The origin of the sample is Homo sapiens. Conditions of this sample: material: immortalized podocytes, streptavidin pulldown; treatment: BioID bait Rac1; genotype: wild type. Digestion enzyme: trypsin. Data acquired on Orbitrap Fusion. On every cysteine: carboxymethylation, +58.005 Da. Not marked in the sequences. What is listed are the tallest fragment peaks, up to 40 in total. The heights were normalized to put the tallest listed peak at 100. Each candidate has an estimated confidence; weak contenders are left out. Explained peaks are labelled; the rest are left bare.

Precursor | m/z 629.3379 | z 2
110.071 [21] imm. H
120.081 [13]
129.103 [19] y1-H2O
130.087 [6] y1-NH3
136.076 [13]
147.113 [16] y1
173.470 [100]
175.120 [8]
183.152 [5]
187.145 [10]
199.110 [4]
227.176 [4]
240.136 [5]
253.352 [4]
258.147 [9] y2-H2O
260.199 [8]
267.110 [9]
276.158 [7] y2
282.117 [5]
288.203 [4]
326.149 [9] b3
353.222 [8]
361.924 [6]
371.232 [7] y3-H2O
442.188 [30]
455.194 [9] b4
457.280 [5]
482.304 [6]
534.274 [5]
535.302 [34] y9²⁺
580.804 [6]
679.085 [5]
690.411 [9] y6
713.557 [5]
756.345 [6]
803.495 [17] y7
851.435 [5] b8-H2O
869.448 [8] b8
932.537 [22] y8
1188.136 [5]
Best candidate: STHELTSLLEK
Estimated probability: 99%
PTMs: none
Formula: C54H92N14O20
Calculated mass: 1256.6612 Da
Precursor mass error: +0.0 ppm
Intensity explained: 41%
Bond coverage: 7 of 10
Taxon: Homo sapiens